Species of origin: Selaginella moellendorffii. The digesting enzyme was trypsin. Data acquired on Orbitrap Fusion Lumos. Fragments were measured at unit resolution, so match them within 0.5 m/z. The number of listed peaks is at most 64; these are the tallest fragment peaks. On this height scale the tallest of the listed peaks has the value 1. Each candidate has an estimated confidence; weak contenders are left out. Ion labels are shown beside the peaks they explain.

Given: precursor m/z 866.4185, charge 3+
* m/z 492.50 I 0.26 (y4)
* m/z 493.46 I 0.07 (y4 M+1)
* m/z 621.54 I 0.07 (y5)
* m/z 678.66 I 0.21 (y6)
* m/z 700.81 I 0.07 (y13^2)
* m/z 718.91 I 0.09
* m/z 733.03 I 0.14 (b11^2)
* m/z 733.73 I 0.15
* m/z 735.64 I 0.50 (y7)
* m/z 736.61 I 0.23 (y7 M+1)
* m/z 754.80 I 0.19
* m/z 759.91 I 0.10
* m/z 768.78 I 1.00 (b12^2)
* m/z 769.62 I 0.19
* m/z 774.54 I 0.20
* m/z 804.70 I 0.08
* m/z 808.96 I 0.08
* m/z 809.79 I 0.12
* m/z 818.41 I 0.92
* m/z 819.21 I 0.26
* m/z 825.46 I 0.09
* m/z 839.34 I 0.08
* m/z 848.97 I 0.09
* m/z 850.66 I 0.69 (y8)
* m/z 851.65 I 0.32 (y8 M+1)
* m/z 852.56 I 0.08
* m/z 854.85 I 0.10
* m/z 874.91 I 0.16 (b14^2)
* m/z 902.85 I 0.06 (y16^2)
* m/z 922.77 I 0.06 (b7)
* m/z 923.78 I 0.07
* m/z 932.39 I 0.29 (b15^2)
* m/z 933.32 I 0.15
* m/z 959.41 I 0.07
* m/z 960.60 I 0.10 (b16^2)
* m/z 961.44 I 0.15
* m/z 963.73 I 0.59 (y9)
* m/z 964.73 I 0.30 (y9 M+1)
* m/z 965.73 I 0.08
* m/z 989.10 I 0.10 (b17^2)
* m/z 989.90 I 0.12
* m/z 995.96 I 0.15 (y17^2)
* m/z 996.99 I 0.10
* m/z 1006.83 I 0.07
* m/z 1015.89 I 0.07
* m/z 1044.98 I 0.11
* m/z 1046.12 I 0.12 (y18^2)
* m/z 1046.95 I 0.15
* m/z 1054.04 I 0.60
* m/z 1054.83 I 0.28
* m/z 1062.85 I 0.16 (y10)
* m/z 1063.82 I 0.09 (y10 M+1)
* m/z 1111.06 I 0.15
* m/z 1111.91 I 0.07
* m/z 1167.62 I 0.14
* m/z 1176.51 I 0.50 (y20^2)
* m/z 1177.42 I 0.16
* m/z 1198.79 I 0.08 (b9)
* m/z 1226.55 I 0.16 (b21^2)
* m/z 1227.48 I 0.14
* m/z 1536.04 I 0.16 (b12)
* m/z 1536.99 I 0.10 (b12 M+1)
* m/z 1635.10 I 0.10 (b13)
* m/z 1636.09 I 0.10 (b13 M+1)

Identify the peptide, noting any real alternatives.
VFMETWQYLHEAVLDGGEPFTK (0.99)